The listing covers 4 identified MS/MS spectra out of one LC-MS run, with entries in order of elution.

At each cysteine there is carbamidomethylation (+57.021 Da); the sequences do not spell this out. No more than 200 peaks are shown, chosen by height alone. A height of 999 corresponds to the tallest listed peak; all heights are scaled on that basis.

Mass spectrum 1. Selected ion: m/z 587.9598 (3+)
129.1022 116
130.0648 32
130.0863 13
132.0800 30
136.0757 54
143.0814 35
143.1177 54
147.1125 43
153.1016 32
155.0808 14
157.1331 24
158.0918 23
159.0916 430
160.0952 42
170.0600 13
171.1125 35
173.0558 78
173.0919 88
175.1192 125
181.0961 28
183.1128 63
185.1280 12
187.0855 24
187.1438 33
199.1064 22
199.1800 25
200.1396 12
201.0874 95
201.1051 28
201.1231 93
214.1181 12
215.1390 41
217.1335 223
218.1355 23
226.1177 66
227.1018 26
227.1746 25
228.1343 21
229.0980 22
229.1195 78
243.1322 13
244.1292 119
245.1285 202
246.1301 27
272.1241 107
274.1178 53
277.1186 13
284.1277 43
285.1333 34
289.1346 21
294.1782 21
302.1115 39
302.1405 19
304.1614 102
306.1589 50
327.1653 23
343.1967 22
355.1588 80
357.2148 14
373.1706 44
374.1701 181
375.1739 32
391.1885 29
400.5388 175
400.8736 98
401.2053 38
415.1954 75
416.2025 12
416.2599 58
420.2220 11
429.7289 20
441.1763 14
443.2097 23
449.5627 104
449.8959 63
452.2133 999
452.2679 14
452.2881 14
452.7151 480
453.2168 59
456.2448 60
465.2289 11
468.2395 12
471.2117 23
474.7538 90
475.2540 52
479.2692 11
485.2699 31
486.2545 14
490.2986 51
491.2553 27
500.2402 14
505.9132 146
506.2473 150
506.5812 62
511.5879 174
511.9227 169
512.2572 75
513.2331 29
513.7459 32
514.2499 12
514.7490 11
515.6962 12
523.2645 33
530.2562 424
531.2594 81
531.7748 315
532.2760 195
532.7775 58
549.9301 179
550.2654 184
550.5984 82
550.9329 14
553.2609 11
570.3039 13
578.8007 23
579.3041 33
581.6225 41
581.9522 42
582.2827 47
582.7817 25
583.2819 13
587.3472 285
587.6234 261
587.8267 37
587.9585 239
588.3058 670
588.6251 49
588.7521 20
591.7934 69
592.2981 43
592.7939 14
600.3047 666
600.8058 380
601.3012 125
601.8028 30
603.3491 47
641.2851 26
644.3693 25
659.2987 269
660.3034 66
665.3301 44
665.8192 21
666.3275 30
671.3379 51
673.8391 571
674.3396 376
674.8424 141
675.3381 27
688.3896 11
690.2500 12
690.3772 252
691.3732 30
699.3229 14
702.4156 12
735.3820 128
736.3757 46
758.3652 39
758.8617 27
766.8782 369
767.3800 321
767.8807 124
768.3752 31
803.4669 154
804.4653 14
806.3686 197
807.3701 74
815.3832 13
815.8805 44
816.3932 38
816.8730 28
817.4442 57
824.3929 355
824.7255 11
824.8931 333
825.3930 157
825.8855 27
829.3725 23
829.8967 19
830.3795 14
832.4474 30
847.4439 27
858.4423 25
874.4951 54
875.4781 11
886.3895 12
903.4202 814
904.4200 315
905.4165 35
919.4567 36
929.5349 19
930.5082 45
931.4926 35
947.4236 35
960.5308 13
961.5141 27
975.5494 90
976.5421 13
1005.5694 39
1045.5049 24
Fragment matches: 175.12 y1 +R | 420.22 y4 +TGS | 491.26 y5 +A | 735.38 y7 +PF | 474.75 y9^2 +GR | 531.77 y10^2 +N | 600.30 y11^2 +H | 673.84 y12^2 +F | 449.56 y12^3 | 766.88 y13^2 +W | 511.59 y13^3 | 824.39 y14^2 +D | 549.93 y14^3 | 229.12 b2 +ID | 415.20 b3 +W | 699.32 b5 +FH | 513.75 b8^2 +NGR | 158.09 y1-NH3 | 245.13 y2-NH3 | 1045.50 y10-NH3 | 523.26 y10-NH3^2 | 591.79 y11-NH3^2 | 665.33 y12-NH3^2 | 758.37 y13-NH3^2 | 815.38 y14-H2O^2 | 815.88 y14-NH3^2 | 201.12 a2 | 581.62 precursor-H2O^3 | 587.62 precursor^3 | 465.23 internal HNGR | 471.21 internal WFH | 159.09 Imm-W | 160.10 Imm-W M+1 | 246.13 y2-NH3 M+1 | 416.20 b3 M+1 | 449.90 y12^3 M+1 | 475.25 y9^2 M+1 | 511.92 y13^3 M+1 | 512.26 y13^3 M+2 | 514.25 b8^2 M+1 | 514.75 b8^2 M+2 | 532.28 y10^2 M+1 | 532.78 y10^2 M+2 | 550.27 y14^3 M+1 | 550.60 y14^3 M+2 | 550.93 y14^3 M+3 | 581.95 precursor-H2O^3 M+1 | 582.28 precursor-H2O^3 M+2 | 587.96 precursor^3 M+1 | 592.30 y11-NH3^2 M+1 | 600.81 y11^2 M+1 | 674.34 y12^2 M+1 | 674.84 y12^2 M+2 | 675.34 y12^2 M+3 | 758.86 y13-NH3^2 M+1 | 767.38 y13^2 M+1 | 767.88 y13^2 M+2 | 824.89 y14^2 M+1 | 825.39 y14^2 M+2
Top hit: IDWFHNGRPFATGSR isolated at M+1 [very strong]
Mods: none
From protein: Titin (PSYICH_LOCUS13344, A0A9P0D1M7)
Taxon: Psylliodes chrysocephalus
Residues whose order the peaks leave open: G7-R8, P9-F10, T12-S14

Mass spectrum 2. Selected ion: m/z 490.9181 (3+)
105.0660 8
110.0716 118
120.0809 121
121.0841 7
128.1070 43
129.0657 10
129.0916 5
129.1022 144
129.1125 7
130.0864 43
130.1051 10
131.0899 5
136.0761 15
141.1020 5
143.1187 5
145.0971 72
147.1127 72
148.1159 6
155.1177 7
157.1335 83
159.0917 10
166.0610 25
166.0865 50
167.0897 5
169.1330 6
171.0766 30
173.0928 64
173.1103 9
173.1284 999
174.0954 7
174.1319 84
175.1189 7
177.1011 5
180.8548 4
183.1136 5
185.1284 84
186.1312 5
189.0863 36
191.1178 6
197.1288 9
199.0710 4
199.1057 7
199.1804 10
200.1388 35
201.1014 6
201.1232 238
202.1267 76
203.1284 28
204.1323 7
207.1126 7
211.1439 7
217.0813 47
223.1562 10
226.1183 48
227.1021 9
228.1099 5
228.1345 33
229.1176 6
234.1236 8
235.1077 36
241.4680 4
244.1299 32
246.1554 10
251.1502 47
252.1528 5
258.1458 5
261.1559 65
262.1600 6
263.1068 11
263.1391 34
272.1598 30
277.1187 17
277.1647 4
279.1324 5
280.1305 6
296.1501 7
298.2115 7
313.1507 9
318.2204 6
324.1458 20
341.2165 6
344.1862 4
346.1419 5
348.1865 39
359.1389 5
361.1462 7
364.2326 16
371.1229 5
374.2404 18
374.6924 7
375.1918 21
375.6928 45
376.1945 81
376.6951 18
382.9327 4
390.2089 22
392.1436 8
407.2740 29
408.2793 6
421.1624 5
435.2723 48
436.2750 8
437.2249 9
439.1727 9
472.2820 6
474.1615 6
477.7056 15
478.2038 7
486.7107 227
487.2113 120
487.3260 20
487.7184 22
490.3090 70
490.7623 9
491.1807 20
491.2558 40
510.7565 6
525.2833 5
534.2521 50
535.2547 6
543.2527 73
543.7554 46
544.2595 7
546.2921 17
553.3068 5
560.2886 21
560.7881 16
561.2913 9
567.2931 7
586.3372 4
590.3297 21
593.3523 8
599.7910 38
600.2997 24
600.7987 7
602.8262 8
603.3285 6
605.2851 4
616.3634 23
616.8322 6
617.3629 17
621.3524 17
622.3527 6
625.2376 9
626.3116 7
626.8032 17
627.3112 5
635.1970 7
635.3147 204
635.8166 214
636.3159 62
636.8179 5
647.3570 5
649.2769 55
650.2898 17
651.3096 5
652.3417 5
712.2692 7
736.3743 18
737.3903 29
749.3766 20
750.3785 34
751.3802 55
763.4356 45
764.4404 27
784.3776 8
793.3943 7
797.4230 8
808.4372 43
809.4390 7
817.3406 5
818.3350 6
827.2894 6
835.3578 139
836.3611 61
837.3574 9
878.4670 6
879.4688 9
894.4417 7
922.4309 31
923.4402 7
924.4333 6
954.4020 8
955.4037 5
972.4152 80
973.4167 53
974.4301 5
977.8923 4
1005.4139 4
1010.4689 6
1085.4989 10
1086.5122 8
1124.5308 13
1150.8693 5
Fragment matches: 147.11 y1 +K | 261.16 y2 +N | 348.19 y3 +S | 534.25 y5 +GE | 649.28 y6 +D | 835.36 y7 +W | 972.42 y8 +H | 486.71 y8^2 | 1085.50 y9 +I | 543.25 y9^2 | 599.79 y10^2 +L | 635.31 y11^2 +A | 201.12 b2 +SI | 272.16 b3 +A | 129.10 y1-H2O | 130.09 y1-NH3 | 244.13 y2-NH3 | 166.09 y3-NH3^2 | 817.34 y7-H2O | 818.34 y7-NH3 | 954.40 y8-H2O | 477.71 y8-H2O^2 | 626.31 y11-H2O^2 | 626.80 y11-NH3^2 | 183.11 b2-H2O | 173.13 a2 | 157.13 internal IA-CO | 185.13 internal IA | 189.09 internal ES-CO | 199.07 internal ES-H2O | 217.08 internal ES | 223.16 internal IH-CO | 251.15 internal IH | 296.15 internal HW-CO | 298.21 internal IAL | 324.15 internal HW | 364.23 internal LIH | 435.27 internal ALIH | 439.17 internal HWD | 110.07 Imm-H | 159.09 Imm-W | 130.11 y1-H2O M+1 | 131.09 y1-NH3 M+1 | 148.12 y1 M+1 | 174.13 a2 M+1 | 186.13 internal IA M+1 | 202.13 b2 M+1 | 203.13 b2 M+2 | 204.13 b2 M+3 | 252.15 internal IH M+1 | 262.16 y2 M+1 | 436.28 internal ALIH M+1 | 478.20 y8-H2O^2 M+1 | 487.21 y8^2 M+1 | 535.25 y5 M+1 | 543.76 y9^2 M+1 | 544.26 y9^2 M+2 | 635.82 y11^2 M+1 | 636.32 y11^2 M+2 | 636.82 y11^2 M+3 | 836.36 y7 M+1 | 837.36 y7 M+2 | 955.40 y8-H2O M+1 | 973.42 y8 M+1
Top hit: SIALIHWDGESNK isolated at M+1 [very strong]
Mods: none
From protein: Regucalcin (PSYICH_LOCUS8466, A0A9P0CXQ7)
Taxon: Psylliodes chrysocephalus
Residues whose order the peaks leave open: S1-I2, G9-E10

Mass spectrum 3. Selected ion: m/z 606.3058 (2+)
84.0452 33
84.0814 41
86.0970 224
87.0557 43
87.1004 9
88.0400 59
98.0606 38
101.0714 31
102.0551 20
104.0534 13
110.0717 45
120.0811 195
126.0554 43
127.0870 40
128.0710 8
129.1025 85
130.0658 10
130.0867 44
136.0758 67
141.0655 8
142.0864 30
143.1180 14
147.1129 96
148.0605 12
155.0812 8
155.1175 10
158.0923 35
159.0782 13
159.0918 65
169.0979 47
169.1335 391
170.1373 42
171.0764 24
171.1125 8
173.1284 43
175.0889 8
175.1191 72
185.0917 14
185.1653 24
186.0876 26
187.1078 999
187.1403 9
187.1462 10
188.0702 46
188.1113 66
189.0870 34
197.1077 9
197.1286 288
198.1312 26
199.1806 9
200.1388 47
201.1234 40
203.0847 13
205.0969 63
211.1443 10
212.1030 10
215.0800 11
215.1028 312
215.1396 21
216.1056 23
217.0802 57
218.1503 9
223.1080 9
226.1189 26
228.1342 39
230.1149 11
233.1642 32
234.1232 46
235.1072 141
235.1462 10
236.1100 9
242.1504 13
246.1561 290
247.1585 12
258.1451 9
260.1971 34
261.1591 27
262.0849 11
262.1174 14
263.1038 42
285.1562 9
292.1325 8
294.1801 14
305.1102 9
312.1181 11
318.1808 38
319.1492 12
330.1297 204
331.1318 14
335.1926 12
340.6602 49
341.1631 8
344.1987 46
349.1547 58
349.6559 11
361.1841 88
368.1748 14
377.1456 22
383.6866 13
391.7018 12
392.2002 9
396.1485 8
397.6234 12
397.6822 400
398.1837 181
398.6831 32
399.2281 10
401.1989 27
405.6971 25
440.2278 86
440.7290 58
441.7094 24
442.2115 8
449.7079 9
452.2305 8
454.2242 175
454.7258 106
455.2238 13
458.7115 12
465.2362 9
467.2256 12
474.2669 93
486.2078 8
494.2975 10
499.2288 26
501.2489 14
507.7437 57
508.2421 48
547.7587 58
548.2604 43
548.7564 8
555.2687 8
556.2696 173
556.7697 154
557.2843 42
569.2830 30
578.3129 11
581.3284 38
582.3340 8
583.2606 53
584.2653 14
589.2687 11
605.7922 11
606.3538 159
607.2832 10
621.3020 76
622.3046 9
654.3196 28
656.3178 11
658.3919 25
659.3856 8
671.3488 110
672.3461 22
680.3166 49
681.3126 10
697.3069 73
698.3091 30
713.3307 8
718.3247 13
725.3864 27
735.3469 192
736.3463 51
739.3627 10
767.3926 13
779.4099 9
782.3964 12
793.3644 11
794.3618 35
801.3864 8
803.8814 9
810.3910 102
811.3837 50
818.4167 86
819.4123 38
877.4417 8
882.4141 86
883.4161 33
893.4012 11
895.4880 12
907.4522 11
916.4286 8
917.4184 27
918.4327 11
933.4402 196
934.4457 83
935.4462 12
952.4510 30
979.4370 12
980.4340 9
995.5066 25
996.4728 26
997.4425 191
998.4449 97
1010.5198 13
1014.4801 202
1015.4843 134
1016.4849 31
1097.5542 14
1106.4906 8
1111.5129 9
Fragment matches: 205.10 y1 +W | 318.18 y2 +L | 569.28 y4 +HN | 656.32 y5 +S | 917.42 y8 +GGF | 1014.48 y9 +P | 507.74 y9^2 | 556.27 y10^2 +P | 197.13 b2 +VP | 294.18 b3 +P | 996.47 y9-H2O | 499.23 y9-NH3^2 | 547.76 y10-NH3^2 | 169.13 a2 | 212.10 internal PGG | 262.12 internal GGF | 486.21 internal FSHN | 583.26 internal PGGFSH | 86.10 Imm-L/I | 87.06 Imm-N | 110.07 Imm-H | 120.08 Imm-F | 159.09 Imm-W | 87.10 Imm-L/I M+1 | 170.14 a2 M+1 | 198.13 b2 M+1 | 508.24 y9^2 M+1 | 548.26 y10-NH3^2 M+1 | 556.77 y10^2 M+1 | 584.27 internal PGGFSH M+1 | 1015.48 y9 M+1 | 1016.48 y9 M+2
Top hit: VPPGGFSHNLW isolated at M+1 [very strong]
Mods: none
From protein: Uncharacterized protein (PSYICH_LOCUS12304, A0A9P0GJJ2)
Taxon: Psylliodes chrysocephalus
Residues whose order the peaks leave open: G4-F6, H8-N9

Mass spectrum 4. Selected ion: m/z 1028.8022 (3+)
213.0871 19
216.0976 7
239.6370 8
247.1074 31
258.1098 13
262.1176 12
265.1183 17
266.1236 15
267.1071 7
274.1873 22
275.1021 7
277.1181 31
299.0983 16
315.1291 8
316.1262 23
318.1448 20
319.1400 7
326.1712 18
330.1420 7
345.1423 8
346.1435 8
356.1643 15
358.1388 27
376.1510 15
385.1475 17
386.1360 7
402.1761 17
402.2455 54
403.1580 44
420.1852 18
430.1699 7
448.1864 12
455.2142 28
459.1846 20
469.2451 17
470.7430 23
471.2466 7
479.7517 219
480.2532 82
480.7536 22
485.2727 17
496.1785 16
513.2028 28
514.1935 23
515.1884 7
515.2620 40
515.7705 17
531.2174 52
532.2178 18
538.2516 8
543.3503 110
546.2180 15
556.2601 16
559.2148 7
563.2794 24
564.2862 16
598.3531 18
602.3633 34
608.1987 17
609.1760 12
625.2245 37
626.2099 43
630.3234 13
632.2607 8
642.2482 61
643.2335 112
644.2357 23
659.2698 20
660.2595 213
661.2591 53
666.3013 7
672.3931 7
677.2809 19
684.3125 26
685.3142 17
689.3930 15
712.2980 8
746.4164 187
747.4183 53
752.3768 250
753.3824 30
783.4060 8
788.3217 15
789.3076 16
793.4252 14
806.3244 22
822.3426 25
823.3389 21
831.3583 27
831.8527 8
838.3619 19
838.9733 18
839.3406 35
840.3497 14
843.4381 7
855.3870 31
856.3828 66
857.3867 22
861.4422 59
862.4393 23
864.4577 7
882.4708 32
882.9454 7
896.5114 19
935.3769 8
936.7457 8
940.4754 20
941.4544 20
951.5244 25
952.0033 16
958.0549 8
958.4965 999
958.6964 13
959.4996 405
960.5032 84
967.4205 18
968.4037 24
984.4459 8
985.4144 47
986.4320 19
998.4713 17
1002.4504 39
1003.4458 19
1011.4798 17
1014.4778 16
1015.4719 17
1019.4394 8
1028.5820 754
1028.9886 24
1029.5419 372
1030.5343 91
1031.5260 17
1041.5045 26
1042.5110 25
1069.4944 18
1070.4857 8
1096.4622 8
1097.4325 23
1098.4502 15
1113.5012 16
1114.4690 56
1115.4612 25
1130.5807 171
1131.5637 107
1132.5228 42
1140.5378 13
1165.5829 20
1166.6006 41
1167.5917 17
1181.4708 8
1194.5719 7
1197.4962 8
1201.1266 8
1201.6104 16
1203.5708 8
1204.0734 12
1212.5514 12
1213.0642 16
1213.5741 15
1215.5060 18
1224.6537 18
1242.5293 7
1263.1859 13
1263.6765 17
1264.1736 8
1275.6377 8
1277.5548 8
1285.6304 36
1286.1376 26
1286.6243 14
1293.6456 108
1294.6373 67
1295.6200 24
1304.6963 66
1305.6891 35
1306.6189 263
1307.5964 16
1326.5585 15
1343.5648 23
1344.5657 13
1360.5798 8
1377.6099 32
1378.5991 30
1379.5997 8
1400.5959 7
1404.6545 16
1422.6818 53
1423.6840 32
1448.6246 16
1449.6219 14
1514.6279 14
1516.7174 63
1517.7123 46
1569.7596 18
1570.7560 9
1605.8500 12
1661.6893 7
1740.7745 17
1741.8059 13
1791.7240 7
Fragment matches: 274.19 y2 +VR | 402.25 y3 +Q | 602.36 y5 +SI | 689.39 y6 +S | 746.42 y7 +G | 861.44 y8 +D | 958.50 y9 +P | 479.75 y9^2 | 1130.58 y11 +TA | 1293.65 y12 +Y | 1422.68 y13 +E | 1569.76 y14 +F | 316.13 b3 +NSN | 403.16 b4 +S | 531.22 b5 +Q | 660.26 b6 +E | 856.38 b8 +PV | 985.41 b9 +E | 1114.47 b10 +E | 1215.51 b11 +T | 1343.56 b12 +Q | 1400.60 b13 +G | 1514.63 b14 +N | 1661.69 b15 +F | 843.44 y8-H2O | 940.48 y9-H2O | 470.74 y9-H2O^2 | 1275.64 y12-H2O | 1203.57 y22-H2O^2 | 299.10 b3-NH3 | 385.15 b4-H2O | 386.14 b4-NH3 | 513.20 b5-H2O | 514.19 b5-NH3 | 642.25 b6-H2O | 643.23 b6-NH3 | 838.36 b8-H2O | 967.42 b9-H2O | 968.40 b9-NH3 | 1096.46 b10-H2O | 1097.43 b10-NH3 | 1197.50 b11-H2O | 1326.56 b12-NH3 | 632.26 a6 | 213.09 internal PD | 216.10 internal SQ | 247.11 internal YT-H2O | 258.11 internal QE | 262.12 internal NF | 265.12 internal YT | 277.12 internal FE | 319.14 internal GNF | 326.17 internal EPV | 330.14 internal NSQ | 345.14 internal SQE | 448.19 internal GNFE | 455.21 internal EPVE | 459.18 internal NSQE | 556.26 internal PVEET | 471.25 y9-H2O^2 M+1 | 480.25 y9^2 M+1 | 480.75 y9^2 M+2 | 532.22 b5 M+1 | 644.24 b6-NH3 M+1 | 661.26 b6 M+1 | 747.42 y7 M+1 | 857.39 b8 M+1 | 862.44 y8 M+1 | 959.50 y9 M+1 | 960.50 y9 M+2 | 1204.07 y22-H2O^2 M+1 | 1344.57 b12 M+1 | 1423.68 y13 M+1 | 1570.76 y14 M+1
Top hit: NSNSQEPVEETQGNFEYTAPDGSSIQVR isolated at M+1 [very strong]
Mods: none
From protein: Uncharacterized protein (PSYICH_LOCUS5428, A0A9P0GC42)
Taxon: Psylliodes chrysocephalus
Residues whose order the peaks leave open: N1-N3, P7-V8, T18-A19, S24-I25, V27-R28

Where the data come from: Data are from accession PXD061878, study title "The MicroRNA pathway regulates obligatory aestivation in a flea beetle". Source species: Psylliodes chrysocephalus. Conditions of this sample: material: whole body, adult females (pool of 4). Protease used: trypsin. How were the spectra acquired? On Q Exactive, using HCD.